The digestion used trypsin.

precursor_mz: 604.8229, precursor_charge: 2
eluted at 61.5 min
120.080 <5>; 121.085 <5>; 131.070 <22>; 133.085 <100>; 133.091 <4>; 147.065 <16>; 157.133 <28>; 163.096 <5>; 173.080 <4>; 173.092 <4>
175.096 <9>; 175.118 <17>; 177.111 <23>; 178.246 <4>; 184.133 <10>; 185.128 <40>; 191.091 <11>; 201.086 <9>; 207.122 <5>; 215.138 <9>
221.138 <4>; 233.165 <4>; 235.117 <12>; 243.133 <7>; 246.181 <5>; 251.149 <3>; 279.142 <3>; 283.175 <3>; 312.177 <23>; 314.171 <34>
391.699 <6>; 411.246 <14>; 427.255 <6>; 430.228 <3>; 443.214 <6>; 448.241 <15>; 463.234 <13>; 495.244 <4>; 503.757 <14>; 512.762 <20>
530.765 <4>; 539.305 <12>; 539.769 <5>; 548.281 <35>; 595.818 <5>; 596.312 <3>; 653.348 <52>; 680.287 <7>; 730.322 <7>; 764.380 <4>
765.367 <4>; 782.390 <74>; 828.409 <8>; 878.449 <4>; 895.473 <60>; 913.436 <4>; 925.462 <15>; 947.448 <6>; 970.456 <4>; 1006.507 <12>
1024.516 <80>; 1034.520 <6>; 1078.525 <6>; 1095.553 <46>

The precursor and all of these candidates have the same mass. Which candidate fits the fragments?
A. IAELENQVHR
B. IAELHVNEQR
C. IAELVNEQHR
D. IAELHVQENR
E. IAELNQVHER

A. b and y ions matched to peaks: 17 for A, 13 for B, 14 for C, 13 for D and 13 for E.

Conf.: confident
Peak labels:
y8 1024.516
y6 782.390
y7 895.473
y5 653.348
y9 1095.553
b2 185.128
y9 2+ 548.281
b3 314.171
a2 157.133
y2 312.177
y8 2+ 512.762
y1 175.118
y7 2+ 448.241
y3 411.246
y8-H2O 2+ 503.757
y8-H2O 1006.507
y4 539.305
internal-AE 201.086
internal-EL-CO 215.138
internal-EL 243.133
y9-NH3 1078.525
b9 1034.520
b4 427.255
internal-AELE 443.214
y6 2+ 391.699
y9-NH3 2+ 539.769
parent-H2O 2+ 595.818
y6-NH3 765.367
internal-AE-CO 173.092
y6-H2O 764.380
y7-NH3 878.449
parent-NH3 2+ 596.312